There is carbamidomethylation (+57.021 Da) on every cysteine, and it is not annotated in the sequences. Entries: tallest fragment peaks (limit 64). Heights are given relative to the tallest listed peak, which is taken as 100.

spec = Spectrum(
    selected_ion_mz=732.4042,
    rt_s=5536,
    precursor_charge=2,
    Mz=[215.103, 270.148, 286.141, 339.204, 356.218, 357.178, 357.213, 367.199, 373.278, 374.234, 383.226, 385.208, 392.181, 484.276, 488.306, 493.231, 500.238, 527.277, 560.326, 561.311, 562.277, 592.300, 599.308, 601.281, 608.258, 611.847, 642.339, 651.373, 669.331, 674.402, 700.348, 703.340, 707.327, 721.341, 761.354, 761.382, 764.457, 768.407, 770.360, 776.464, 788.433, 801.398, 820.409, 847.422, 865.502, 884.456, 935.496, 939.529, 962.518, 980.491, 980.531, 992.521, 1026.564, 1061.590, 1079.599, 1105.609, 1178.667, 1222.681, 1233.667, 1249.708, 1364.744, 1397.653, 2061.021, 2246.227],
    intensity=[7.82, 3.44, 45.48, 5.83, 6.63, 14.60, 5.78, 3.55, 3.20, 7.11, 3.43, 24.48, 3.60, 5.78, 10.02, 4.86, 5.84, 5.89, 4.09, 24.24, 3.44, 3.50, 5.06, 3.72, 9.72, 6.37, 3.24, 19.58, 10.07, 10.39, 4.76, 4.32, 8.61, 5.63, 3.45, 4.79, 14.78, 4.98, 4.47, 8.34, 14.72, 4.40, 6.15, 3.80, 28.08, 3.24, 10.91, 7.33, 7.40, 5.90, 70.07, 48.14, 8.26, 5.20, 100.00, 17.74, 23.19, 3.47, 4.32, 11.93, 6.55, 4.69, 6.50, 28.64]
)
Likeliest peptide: VDAVVDTIYDLLK
Probability: 0.50
Also possible: VDAVVDTIYDILK (0.50)
The I/L forms fit the peaks equally well.
Measured neutral mass: 1462.794 Da
What each peak is for the leading candidate:
1079.599 → y9
980.531 → y8
286.141 → b3
865.502 → y7
385.208 → b4
1178.667 → y10
651.373 → y5
764.457 → y6
1249.708 → y11
488.306 → y4
215.103 → b2
962.518 → y8-H2O
1364.744 → y12
357.213 → a4
484.276 → b5
1061.590 → y9-H2O
599.308 → b6
493.231 → internal-DTIY
700.348 → b7
392.181 → internal-IYD
367.199 → b4-H2O
373.278 → y3
Probably co-isolated: DIGAIGFDLWQVK/2 at m/z 731.39, with b4 357.178, y6 788.433, y7 935.496, y8 992.521, y9 1105.609, y11 1233.667

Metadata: The biological source of the sample is Adineta vaga. Conditions of this sample: material: whole animal soluble protein extract. Proteins were digested with trypsin. MS used: timsTOF Pro.